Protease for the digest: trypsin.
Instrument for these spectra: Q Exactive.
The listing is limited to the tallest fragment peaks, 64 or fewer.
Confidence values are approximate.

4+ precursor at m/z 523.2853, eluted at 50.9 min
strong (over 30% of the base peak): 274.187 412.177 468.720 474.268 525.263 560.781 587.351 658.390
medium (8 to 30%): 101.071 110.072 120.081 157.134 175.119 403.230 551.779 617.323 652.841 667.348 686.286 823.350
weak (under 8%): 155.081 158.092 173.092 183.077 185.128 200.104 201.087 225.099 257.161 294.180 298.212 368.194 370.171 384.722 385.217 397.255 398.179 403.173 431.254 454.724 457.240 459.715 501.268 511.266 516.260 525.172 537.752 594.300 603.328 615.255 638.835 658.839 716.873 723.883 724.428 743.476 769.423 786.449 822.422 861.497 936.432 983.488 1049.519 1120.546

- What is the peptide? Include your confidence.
  HSFNEAHILAIAQAIAEVR
Certainty: confident, 99%

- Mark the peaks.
  101.071 Imm-Q
110.072 Imm-H
120.081 Imm-F
157.134 internal LA-CO
158.092 y1-NH3+
173.092 internal EA-CO
175.119 y1+
183.077 internal EA-H2O
185.128 internal LA
200.104 internal AQ
201.087 internal EA
225.099 b2+
257.161 y2-NH3+
274.187 y2+
294.180 y5++
298.212 internal ILA
384.722 y7-H2O++
385.217 y3-H2O+
403.173 b7-H2O++
403.230 y3+
412.177 b7++
457.240 y4-NH3+
459.715 b8-H2O++
468.720 b8++
474.268 y4+
516.260 b9-H2O++
525.263 b9++
551.779 b10-H2O++
560.781 b10++
587.351 y5+
615.255 b5+
617.323 b11++
652.841 b12++
658.390 y6+
686.286 b6+
716.873 b13++
769.423 y7-NH3+
786.449 y7+
823.350 b7+
936.432 b8+
1049.519 b9+
1120.546 b10+